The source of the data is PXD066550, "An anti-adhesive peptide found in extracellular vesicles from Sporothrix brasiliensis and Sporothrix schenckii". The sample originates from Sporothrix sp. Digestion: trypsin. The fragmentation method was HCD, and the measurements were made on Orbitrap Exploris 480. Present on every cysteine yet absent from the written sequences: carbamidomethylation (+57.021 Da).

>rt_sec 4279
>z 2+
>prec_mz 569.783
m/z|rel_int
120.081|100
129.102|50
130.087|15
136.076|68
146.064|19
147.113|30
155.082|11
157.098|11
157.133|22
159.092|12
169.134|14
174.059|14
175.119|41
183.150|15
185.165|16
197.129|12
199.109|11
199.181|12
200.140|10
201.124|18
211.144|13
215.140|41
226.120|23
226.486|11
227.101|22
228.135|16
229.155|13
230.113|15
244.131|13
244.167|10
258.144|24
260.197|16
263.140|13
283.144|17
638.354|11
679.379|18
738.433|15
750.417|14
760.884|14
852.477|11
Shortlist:
#1 (ac)-MNTAFNSALK (high, 99%)
PTMs: acetylation on the N-terminus | Share of listed intensity explained: 36% | Bonds covered: 5 of 9 | Neutral mass: 1137.551 Da | Order not shown by the fragments: N2-T3, F5-A8
What each peak is:
147.113 y1
260.197 y2
679.379 y6
750.417 y7
174.059 b1
129.102 y1-H2O
130.087 y1-NH3
258.144 y5-NH3²⁺
146.064 a1
120.081 F immonium